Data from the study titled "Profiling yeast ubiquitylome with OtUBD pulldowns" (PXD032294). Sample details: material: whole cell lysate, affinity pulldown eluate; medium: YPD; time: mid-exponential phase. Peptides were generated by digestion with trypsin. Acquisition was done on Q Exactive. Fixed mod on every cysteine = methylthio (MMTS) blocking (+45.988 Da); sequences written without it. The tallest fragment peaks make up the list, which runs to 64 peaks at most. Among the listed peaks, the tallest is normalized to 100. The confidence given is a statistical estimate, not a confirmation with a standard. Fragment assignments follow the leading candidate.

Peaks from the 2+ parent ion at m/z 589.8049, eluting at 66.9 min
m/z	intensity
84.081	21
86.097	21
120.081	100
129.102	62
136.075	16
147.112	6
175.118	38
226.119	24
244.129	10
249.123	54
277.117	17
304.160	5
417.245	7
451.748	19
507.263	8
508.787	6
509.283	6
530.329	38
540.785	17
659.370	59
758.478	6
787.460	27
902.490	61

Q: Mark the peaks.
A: immonium K-17 84.081, immonium L/I 86.097, immonium F 120.081, y1 175.118, internal DK 244.129, a2 249.123, b2 277.117, y2 304.160, y3 417.245, y7^2 451.748, y8-18^2 507.263, y4 530.329, y5 659.370, y6 787.460, y7 902.490

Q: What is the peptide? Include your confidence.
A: FEDKELLER, probability 99%

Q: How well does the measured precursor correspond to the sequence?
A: theoretical_mz=589.8062; error=-2.3 ppm.